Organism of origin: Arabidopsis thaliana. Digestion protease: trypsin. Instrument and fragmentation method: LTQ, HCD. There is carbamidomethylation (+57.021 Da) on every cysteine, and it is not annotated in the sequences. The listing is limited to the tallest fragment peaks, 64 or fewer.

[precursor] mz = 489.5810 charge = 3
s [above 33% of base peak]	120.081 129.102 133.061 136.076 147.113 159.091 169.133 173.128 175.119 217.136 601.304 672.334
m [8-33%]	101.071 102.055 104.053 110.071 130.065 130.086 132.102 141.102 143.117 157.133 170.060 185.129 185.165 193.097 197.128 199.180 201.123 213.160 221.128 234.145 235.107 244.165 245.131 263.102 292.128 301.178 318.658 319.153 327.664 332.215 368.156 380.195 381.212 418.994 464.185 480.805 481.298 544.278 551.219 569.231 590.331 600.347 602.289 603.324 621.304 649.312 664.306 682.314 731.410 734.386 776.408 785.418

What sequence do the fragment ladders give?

Precursor (3+) at m/z 489.5810: neutral mass 1465.721 Da.

y series (read from the C-terminus; start 19.018, water plus a proton):
y1 147.113: +128.095 = K
y2 234.145: +87.032 = S
y3 381.212: +147.067 = F
y4 544.278: +163.066 = Y
y5 601.304: +57.026 = G
y6 672.334: +71.030 = A
y7 785.418: +113.084 = L/I
From the final y ion to the whole peptide (MH+): 681.31 = unidentified residues

b ions read from the N-terminal end; the starting point is a proton (1.007):
b(n) 368.156: +367.149 = unidentified residues
b(n) 569.231: +201.075 = perhaps N + S (order unknown)
b(n) 682.314: +113.083 = L/I

That gives [367.149][201.075]LLAGYFSK; these steps do not settle the rest. L = Leu or Ile.

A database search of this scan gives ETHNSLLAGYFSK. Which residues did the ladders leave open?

ETH accounts for the 367.149 gap (calc. 367.149).
NS accounts for the 201.075 gap (calc. 201.075).
Its calculated mass is 1465.720 Da, and the precursor gives 1465.721.

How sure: confident
Ions assigned:
m/z 102.055: a1+
m/z 110.071: imm H
m/z 120.081: imm F
m/z 129.102: y1-H2O+
m/z 130.086: y1-NH3+
m/z 136.076: imm Y
m/z 147.113: y1+
m/z 234.145: y2+
m/z 292.128: int. AGY
m/z 327.664: y6-H2O++
m/z 368.156: b3+
m/z 381.212: y3+
m/z 464.185: b4-H2O+
m/z 544.278: y4+
m/z 551.219: b5-H2O+
m/z 569.231: b5+
m/z 601.304: y5+
m/z 664.306: b6-H2O+
m/z 672.334: y6+
m/z 682.314: b6+
m/z 785.418: y7+